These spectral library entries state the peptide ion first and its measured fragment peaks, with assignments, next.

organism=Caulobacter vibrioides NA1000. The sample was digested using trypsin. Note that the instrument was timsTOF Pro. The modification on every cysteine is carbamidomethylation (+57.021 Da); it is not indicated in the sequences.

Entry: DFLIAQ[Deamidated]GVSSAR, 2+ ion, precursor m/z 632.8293
```
    1002.5679 (62) [y(10)]
    907.4923 (16)
    890.4455 (18)
    889.4660 (351) [y(9)]
    817.3730 (14)
    776.3854 (1000) [y(8)]
    763.2016 (15)
    759.3707 (33) [y(8)-17]
    746.3703 (21) [b(7)]
    708.3271 (16)
    706.3277 (20)
    705.3514 (349) [y(7)]
    705.3128 (16)
    623.7801 (14)
    601.2975 (21)
    600.3078 (15)
    576.3087 (252) [y(6)]
    560.3056 (66) [b(5)]
    519.2902 (34) [y(5)]
    489.2711 (69) [b(4)]
    463.1807 (13)
    461.2805 (14)
    447.2265 (52)
    444.2363 (12)
    420.2167 (58) [y(4)]
    419.2272 (12)
    413.2345 (13)
    403.1826 (18)
    399.2623 (15)
    376.1877 (291) [b(3)]
    371.1963 (18)
    358.1759 (13) [b(3)-18]
    348.5055 (18)
    348.1955 (26) [a(3)]
    343.2019 (15)
    334.1452 (14)
    333.1936 (24) [y(3)]
    263.1042 (137) [b(2)]
    244.1297 (18) [int(GVS)]
    235.1095 (193) [a(2)]
```
Confidence: confident

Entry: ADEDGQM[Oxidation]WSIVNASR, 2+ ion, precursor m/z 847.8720
```
    1696.7406 (673)
    1250.5161 (138)
    1079.5211 (179) [y(9)]
    1015.5266 (78) [y(9)-64]
    949.3327 (433) [b(8)]
    932.4899 (1000) [y(8)]
    931.3026 (100)
    921.3209 (79)
    839.3727 (225) [prec-17^2]
    838.8626 (108) [prec-18^2]
    830.3582 (111)
    816.8750 (77)
    785.4870 (221)
    771.9406 (108)
    763.2576 (276) [b(7)]
    755.8439 (274)
    746.8289 (97)
    746.4102 (989) [y(7)]
    691.3284 (97)
    690.8248 (85)
    690.8040 (100)
    685.2922 (133)
    684.7866 (88)
    659.3817 (440) [y(6)]
    633.6505 (77)
    618.7518 (82)
    616.2219 (198) [b(6)]
    546.7354 (83)
    546.2976 (713) [y(5)]
    535.2554 (78)
    529.1841 (109)
    516.2418 (82)
    505.1844 (90)
    503.0122 (97)
    447.2324 (549) [y(4)]
    432.1403 (182)
    431.1446 (93) [b(4)]
    430.1522 (125) [int(EDGQ)]
    262.1548 (159) [y(2)]
    247.0877 (91)
```
Confidence: confident